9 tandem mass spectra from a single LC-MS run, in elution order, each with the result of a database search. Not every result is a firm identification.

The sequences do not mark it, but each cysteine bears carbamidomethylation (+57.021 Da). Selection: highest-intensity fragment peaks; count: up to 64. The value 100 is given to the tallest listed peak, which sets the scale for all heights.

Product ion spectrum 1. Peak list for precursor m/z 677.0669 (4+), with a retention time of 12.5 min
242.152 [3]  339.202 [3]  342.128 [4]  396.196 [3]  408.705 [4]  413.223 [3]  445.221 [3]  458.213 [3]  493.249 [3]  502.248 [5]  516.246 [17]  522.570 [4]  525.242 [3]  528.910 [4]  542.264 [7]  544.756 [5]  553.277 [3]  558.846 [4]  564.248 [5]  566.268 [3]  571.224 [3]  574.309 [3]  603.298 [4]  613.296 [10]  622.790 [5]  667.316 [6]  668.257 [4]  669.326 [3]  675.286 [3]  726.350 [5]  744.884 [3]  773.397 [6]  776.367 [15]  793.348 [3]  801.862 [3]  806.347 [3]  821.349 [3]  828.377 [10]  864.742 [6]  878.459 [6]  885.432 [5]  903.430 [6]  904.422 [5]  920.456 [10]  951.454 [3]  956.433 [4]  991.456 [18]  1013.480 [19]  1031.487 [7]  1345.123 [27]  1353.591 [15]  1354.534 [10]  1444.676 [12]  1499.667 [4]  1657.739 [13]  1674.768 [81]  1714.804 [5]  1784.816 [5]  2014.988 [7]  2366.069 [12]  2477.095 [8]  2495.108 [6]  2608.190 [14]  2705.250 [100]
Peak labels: -
Candidates, best first: unknown

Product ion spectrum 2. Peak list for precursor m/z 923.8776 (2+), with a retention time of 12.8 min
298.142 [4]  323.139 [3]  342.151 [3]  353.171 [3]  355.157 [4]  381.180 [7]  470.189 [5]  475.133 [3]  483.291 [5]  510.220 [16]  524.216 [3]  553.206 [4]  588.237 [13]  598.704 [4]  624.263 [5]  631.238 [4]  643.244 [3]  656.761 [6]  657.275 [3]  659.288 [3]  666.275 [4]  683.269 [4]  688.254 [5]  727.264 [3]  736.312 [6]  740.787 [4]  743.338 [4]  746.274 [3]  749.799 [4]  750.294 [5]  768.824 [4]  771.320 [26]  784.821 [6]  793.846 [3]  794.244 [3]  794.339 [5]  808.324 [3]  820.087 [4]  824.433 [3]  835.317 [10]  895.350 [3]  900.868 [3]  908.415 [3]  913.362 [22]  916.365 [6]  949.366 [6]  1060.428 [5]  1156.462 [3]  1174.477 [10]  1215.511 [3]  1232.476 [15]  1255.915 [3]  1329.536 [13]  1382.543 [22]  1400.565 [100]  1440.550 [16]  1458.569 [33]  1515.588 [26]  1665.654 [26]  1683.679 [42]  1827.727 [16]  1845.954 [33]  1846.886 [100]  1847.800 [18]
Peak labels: -
Candidates, best first: unassigned

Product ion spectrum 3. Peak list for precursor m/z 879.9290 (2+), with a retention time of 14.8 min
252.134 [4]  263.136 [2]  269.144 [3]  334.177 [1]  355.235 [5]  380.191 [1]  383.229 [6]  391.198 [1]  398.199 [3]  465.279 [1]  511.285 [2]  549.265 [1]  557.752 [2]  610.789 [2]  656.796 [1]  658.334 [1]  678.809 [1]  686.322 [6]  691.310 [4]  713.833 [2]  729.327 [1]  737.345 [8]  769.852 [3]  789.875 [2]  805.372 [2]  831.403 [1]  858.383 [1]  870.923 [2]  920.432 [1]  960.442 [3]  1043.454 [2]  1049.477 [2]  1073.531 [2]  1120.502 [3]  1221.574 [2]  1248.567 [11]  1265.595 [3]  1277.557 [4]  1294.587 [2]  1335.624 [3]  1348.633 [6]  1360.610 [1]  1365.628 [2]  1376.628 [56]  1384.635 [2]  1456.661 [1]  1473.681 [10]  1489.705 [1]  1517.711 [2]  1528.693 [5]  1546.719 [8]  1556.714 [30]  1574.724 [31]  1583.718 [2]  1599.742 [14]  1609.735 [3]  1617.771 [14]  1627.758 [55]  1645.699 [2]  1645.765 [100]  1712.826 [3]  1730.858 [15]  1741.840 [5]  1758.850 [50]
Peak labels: -
Candidates, best first: no confident match

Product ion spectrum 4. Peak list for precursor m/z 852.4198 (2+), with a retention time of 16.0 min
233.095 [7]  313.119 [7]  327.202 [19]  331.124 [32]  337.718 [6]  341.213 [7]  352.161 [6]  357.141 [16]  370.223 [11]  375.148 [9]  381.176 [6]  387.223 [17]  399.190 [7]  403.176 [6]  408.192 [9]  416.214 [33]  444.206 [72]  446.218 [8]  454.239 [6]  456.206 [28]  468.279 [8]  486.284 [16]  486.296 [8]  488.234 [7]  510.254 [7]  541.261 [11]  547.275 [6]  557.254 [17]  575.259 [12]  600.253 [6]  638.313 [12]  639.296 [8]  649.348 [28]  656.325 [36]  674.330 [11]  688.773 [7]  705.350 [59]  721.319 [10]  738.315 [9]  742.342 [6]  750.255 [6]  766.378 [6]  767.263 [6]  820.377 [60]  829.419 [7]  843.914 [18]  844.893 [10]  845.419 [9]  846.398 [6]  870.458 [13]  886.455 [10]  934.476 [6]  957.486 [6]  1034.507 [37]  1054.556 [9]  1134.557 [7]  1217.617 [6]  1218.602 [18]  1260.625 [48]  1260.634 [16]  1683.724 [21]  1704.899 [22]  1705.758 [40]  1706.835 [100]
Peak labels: 1260.634 is y11, 331.124 is b4, 444.206 is b5, 541.261 is b6, 313.119 is b4-H2O, 416.214 is a5, 843.914 is parent-NH3^2
Candidates, best first: {"GSGEIPDTDQTETLLK": "possible"}

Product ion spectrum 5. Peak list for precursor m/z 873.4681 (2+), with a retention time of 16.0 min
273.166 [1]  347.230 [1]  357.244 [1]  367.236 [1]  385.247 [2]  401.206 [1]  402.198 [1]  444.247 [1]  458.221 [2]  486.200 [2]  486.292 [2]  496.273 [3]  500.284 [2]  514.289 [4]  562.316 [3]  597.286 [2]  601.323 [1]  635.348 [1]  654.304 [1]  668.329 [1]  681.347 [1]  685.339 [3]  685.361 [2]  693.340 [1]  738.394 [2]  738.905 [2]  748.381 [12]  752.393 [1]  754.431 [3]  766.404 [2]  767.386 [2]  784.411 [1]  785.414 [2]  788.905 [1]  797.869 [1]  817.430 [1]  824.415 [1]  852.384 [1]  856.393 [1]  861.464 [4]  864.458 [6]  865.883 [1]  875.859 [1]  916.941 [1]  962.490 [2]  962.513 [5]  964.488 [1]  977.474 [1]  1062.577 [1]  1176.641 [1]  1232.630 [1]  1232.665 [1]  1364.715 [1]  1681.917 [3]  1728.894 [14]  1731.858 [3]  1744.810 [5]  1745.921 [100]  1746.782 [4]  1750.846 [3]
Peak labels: -
Candidates, best first: no confident match

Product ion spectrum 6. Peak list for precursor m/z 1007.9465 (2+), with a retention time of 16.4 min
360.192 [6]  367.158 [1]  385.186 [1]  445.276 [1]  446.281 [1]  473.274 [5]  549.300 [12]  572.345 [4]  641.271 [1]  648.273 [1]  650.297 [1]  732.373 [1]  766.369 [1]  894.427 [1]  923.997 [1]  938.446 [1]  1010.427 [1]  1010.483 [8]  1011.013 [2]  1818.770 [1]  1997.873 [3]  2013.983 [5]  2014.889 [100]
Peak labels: -
Candidates, best first: not identified

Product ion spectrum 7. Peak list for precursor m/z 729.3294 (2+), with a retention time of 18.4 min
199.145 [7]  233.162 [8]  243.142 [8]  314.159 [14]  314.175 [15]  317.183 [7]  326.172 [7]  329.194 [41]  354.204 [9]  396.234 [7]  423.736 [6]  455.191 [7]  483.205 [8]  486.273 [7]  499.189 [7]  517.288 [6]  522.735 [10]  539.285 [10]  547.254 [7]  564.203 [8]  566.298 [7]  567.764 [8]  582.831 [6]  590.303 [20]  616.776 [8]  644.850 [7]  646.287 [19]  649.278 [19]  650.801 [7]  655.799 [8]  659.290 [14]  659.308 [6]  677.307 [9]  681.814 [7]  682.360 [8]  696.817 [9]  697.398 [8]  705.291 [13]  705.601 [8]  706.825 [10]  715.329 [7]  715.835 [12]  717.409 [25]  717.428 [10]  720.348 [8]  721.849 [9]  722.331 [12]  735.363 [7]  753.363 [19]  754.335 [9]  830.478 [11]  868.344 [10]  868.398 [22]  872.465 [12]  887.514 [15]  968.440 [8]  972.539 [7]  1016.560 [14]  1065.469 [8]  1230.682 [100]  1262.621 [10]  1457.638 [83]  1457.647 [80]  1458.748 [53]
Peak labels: -
Candidates, best first: none found

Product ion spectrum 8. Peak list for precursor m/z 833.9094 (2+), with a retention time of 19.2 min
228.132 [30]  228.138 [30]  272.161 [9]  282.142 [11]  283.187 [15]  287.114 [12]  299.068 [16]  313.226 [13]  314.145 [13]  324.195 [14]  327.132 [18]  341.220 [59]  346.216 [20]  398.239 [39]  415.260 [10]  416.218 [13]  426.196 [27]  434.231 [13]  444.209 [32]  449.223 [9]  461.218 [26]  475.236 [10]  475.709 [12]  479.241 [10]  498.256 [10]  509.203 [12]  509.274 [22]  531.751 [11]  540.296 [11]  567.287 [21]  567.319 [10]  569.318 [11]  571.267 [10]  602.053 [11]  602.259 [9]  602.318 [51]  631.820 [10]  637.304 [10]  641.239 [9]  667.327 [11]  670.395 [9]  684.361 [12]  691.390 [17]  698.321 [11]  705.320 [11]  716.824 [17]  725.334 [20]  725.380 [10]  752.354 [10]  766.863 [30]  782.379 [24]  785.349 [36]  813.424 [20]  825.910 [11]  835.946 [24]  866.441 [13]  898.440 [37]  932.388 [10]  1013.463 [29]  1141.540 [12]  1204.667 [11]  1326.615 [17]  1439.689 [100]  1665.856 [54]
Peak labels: -
Candidates, best first: none found

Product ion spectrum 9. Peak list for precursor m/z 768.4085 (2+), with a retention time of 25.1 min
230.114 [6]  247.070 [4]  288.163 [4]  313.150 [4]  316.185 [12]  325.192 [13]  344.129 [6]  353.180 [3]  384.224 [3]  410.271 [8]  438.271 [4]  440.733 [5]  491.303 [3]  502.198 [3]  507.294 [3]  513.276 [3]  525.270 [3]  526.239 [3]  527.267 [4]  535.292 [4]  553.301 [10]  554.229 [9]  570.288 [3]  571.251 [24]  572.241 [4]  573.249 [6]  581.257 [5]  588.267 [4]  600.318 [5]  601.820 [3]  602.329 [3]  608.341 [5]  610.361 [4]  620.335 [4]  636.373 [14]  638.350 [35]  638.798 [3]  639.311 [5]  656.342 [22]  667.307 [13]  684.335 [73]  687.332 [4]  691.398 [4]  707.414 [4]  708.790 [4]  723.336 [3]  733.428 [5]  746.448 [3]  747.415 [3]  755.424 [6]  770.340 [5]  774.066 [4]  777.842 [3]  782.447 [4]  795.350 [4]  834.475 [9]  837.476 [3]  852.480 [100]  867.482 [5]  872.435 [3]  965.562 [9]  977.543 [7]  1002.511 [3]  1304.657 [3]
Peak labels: -
Candidates, best first: unidentified

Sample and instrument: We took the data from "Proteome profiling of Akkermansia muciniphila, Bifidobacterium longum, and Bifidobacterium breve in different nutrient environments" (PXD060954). Source species: Akkermansia muciniphila ATCC BAA-835. Recorded for this sample: strain: ATCC BAA-835; treatment: monoculture; medium: BHI base medium; material: cell pellet; time: 24 h. Proteins were proteolysed with trypsin. Which instrument? timsTOF Pro.